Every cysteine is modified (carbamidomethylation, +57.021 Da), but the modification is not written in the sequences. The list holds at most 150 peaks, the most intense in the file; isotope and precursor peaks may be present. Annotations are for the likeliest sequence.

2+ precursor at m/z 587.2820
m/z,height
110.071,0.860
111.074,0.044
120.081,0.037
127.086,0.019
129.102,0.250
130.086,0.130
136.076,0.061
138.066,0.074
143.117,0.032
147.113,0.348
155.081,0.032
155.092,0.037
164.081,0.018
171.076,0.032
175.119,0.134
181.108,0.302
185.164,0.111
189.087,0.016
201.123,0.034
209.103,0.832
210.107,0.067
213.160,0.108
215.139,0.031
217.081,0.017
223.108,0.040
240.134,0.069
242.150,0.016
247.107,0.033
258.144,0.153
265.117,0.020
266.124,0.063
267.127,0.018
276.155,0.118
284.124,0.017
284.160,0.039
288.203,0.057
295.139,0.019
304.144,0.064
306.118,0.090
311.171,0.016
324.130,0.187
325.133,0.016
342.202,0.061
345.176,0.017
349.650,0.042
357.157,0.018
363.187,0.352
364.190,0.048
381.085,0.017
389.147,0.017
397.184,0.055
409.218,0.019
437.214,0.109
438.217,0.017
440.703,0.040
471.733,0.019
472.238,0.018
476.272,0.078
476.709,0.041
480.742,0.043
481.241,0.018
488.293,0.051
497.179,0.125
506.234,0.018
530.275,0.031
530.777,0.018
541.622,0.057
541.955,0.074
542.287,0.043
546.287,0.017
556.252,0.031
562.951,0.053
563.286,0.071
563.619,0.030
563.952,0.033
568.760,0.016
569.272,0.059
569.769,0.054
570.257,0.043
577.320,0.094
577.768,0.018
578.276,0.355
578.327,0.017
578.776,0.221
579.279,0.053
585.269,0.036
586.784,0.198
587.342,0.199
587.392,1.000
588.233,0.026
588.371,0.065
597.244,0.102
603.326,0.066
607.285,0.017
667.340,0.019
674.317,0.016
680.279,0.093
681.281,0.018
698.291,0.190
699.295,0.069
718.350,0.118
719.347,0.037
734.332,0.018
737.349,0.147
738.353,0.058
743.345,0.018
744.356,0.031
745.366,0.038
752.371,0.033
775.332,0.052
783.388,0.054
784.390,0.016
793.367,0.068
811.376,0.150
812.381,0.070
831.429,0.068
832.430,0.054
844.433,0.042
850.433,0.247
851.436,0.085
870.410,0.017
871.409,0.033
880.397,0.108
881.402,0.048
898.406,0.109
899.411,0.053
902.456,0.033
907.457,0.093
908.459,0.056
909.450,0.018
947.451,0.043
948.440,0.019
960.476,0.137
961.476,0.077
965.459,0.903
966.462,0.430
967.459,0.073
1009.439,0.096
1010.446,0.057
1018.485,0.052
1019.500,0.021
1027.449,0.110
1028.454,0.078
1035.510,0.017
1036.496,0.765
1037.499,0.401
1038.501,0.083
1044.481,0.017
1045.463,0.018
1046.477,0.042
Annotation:
y1 +K	147.113
y2 +E	276.155
y3 +S	363.187
y4 +L	476.272
y5 +T	577.320
y6 +C	737.349
y7 +I	850.433
y8 +D	965.459
y9 +A	1036.496
b2 +HA	209.103
b3 +D	324.130
b4 +I	437.214
b5 +C	597.244
b6 +T	698.291
b6^2	349.650
b7 +L	811.376
b8 +S	898.406
b9 +E	1027.449
y1-18	129.102
y1-17	130.086
y2-18	258.144
y3-18	345.176
y8-18	947.451
y8-17	948.440
y9-18	1018.485
b3-18	306.118
b6-18	680.279
b7-18	793.367
b7-18^2	397.184
b8-18	880.397
b8-18^2	440.703
b9-18	1009.439
a2	181.108
a4	409.218
a8	870.410
precursor-18^2	578.276
int SE-28	189.087
int LS	201.123
int TL	215.139
int SE	217.081
int DIC	389.147
imm. H	110.071
imm. H iso1	111.074
b2 iso1	210.107
b3 iso1	325.133
y3 iso1	364.190
b4 iso1	438.217
y5 iso1	578.327
precursor-18^2 iso1	578.776
precursor-18^2 iso2	579.279
b6-18 iso1	681.281
b6 iso1	699.295
y6 iso1	738.353
b7 iso1	812.381
y7 iso1	851.436
b8-18 iso1	881.402
b8 iso1	899.411
y8 iso1	966.462
y8 iso2	967.459
b9-18 iso1	1010.446
b9 iso1	1028.454
y9 iso1	1037.499
y9 iso2	1038.501
Candidate: HADICTLSEK - 0.99
Error: -0.1 ppm | Backbone bonds with an ion: 9 of 9 | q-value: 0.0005 | Protein's organism: Homo sapiens | Neutral mass: 1172.549 Da | Peptide ends: one end was not made by the enzyme | Residues the ladder does not order: none

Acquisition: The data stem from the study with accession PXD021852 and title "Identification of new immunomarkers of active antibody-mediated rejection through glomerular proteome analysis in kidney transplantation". The origin of the sample is Homo sapiens. Glomeruli were laser-microdissected from formalin-fixed kidney allograft biopsies to characterise the glomerular proteome of active and chronic active antibody-mediated rejection compared with stable graft controls. Each biopsy was analysed in duplicate by label-free proteomics. Sample details: material: laser-microdissected glomeruli from FFPE kidney allograft biopsy. Enzyme used for proteolysis: trypsin. MS instrument: Orbitrap Fusion Lumos.